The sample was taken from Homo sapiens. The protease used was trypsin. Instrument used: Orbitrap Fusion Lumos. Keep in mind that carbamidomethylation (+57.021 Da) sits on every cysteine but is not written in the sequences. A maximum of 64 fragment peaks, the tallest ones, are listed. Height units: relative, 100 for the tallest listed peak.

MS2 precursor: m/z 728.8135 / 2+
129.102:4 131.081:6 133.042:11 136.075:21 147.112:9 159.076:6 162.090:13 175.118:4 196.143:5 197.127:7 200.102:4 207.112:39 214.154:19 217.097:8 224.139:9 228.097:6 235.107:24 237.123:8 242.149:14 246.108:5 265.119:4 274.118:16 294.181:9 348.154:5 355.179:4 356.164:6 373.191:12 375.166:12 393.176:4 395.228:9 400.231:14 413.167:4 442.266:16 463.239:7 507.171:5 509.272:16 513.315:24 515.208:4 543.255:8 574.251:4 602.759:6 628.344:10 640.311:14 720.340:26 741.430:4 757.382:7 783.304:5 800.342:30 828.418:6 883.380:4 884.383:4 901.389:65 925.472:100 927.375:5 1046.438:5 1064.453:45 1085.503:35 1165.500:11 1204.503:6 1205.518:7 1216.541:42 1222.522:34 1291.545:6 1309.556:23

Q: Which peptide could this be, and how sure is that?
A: FSGTYTCMNTFK
Certainty: 0.99
Runners-up: none in contention

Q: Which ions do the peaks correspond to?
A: 129.10: y1-H2O; 131.08: int. GT-CO; 133.04: immonium C(cam); 136.08: immonium Y; 147.11: y1; 159.08: int. GT; 207.11: a2; 217.10: b2-H2O; 228.10: int. SGT-H2O; 235.11: b2; 237.12: int. TY-CO; 246.11: int. SGT; 265.12: int. TY; 274.12: b3-H2O; 294.18: y2; 375.17: b4-H2O; 393.18: b4; 395.23: y3; 507.17: int. TCMN; 509.27: y4; 574.25: y9-H2O++; 602.76: y10-H2O++; 640.31: y5; 800.34: y6; 883.38: y7-H2O; 884.38: y7-H2O iso1; 901.39: y7; 1046.44: y8-H2O; 1064.45: y8; 1165.50: y9; 1204.50: y10-H2O; 1222.52: y10; 1291.55: y11-H2O; 1309.56: y11

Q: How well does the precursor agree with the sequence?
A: theoretical_mz=728.8154; error=-2.6 ppm.

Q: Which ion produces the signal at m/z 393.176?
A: It is b4 at m/z 393.176: the first 4 residues (FSGT), charge 1+.

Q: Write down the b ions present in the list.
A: b2 and b4.